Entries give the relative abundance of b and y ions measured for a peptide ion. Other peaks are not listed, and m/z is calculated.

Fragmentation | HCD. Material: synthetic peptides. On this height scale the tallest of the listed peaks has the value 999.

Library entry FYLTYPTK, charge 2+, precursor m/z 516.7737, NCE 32
147.113:70 = y1
248.160:60 = y2
311.139:340 = b2
345.213:999 = y3
424.223:20 = b3
508.277:260 = y4
609.324:320 = y5
722.408:899 = y6
885.472:230 = y7

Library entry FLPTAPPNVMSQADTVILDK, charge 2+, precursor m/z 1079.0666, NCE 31
147.113:50 = y1
261.160:50 = b2
262.140:90 = y2
358.213:10 = b3
375.224:120 = y3
459.260:10 = b4
488.308:90 = y4
530.297:50 = b5
587.376:20 = y5
688.424:60 = y6
765.895:60 = y14++
803.451:30 = y7
814.422:999 = y15++
849.940:30 = y16++
874.488:40 = y8
948.990:100 = y18++
1002.547:20 = y9
1089.579:90 = y10
1220.619:90 = y11
1319.688:30 = y12
1433.730:30 = y13
1530.783:110 = y14
1627.836:350 = y15
1698.873:20 = y16

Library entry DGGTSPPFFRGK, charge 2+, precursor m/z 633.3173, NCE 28
173.056:30 = b2
204.134:20 = y2
230.077:100 = b3
331.125:120 = b4
360.235:40 = y3
376.216:40 = y6++
418.157:80 = b5
424.742:699 = y7++
468.259:210 = y8++
507.304:50 = y4
515.210:10 = b6
518.782:40 = y9++
547.293:60 = y10++
575.804:200 = y11++
654.372:30 = y5
751.425:300 = y6
848.478:999 = y7
935.510:290 = y8
1036.557:20 = y9
1062.500:20 = b10
1119.522:10 = b11

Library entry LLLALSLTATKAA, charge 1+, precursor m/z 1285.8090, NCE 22
524.381:80 = b5
611.413:100 = b6
724.497:90 = b7
825.544:180 = b8
896.582:210 = b9
997.629:400 = b10
1125.724:589 = b11
1196.761:999 = b12

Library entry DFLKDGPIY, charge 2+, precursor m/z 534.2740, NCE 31
182.081:999 = y1
263.103:460 = b2
295.165:50 = y2
338.669:20 = b6++
376.187:90 = b3
387.195:90 = b7++
392.218:50 = y3
449.239:40 = y4
504.282:20 = b4
564.266:10 = y5
619.309:90 = b5
676.330:679 = b6
692.361:340 = y6
773.383:70 = b7
805.445:529 = y7
886.467:180 = b8

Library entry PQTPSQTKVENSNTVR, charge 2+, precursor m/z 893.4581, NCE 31
175.119:115 = y1
226.119:577 = b2
327.166:692 = b3
681.852:38 = y12++
690.353:192 = y6
730.379:960 = y13++
780.902:999 = y14++
819.396:269 = y7
844.932:38 = y15++
868.452:38 = b8
918.464:269 = y8
1046.559:307 = y9
1147.607:346 = y10
1459.750:615 = y13
1560.798:38 = y14

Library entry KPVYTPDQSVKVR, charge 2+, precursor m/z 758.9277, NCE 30
175.119:140 = y1
226.155:220 = b2
274.187:20 = y2
325.223:290 = b3
402.282:50 = y3
464.764:80 = y8++
488.287:230 = b4
501.351:20 = y4
515.288:40 = y9++
588.383:30 = y5
589.334:320 = b5
596.820:80 = y10++
646.354:70 = y11++
671.872:20 = b12++
686.387:80 = b6
694.880:609 = y12++
716.441:290 = y6
801.414:90 = b7
831.468:40 = y7
928.521:999 = y8
1029.569:430 = y9
1115.573:30 = b10
1192.632:549 = y10
1291.700:310 = y11
1342.737:20 = b12
1388.753:280 = y12

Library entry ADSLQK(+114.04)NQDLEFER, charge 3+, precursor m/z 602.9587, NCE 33
175.119:340 = y1
187.071:529 = b2
226.119:20 = y3++
274.103:430 = b3
304.162:180 = y2
347.182:10 = y5++
387.187:70 = b4
436.217:20 = b7++
451.230:799 = y3
468.725:10 = y7++
500.246:10 = b8++
515.246:70 = b5
525.746:10 = y8++
557.760:10 = b9++
580.273:999 = y4
614.302:10 = b10++
646.815:130 = y9++
693.357:849 = y5
710.844:50 = y10++
757.384:60 = b6
767.386:30 = y11++
808.384:699 = y6
810.902:30 = y12++
868.416:10 = y13++
871.427:20 = b7
936.442:220 = y7
1050.485:310 = y8
1114.512:20 = b9
1292.623:90 = y9
1420.682:20 = y10